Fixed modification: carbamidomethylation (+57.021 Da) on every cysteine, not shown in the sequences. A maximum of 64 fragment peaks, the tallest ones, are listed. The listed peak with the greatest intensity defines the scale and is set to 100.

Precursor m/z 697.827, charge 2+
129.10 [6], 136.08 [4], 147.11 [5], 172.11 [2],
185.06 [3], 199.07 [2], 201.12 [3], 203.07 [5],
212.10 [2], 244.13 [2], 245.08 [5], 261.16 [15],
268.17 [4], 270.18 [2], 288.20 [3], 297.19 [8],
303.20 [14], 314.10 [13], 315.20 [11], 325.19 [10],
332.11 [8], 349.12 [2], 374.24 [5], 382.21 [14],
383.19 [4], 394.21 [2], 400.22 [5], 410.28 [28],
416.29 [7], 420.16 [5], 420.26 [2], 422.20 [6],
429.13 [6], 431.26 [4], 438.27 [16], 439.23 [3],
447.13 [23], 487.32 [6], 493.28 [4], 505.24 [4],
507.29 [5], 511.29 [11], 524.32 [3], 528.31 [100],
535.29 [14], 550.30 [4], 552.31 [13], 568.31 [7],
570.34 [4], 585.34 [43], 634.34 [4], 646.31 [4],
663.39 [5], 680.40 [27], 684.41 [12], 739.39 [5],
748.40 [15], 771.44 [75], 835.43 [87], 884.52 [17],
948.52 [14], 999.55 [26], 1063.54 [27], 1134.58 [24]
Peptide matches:
* DSEDISNM[Oxidation]AIGVK	0.99
PTMs: oxidation on M8
Matched intensity: 46%
Residues whose order the peaks leave open: D1-S2, N7-M8, G11-V12
Peak identities:
y1-H2O: 129.10
y1: 147.11
b2-H2O: 185.06
b2: 203.07
int. IGV: 270.18
y3: 303.20
b3-H2O: 314.10
b3: 332.11
int. SNM[Oxidation]: 349.12
y4: 416.29
int. SNM[Oxidation]A: 420.16
b4-H2O: 429.13
b4: 447.13
y5: 487.32
y7-CH4SO: 684.41
y7: 748.40
y8-CH4SO: 771.44
y8: 835.43
y9-CH4SO: 884.52
y9: 948.52
y10-CH4SO: 999.55
y10: 1063.54

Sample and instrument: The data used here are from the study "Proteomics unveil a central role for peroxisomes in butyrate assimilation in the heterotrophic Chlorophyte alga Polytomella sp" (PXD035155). Sample origin: Polytomella sp. SAG 198.80. Sample conditions: strain: SAG 198.80; material: cells; medium: HAP medium with acetate (1 gC/L); time: exponential growth phase. The peptides come from proteins digested with trypsin. Spectra were acquired on Q Exactive HF.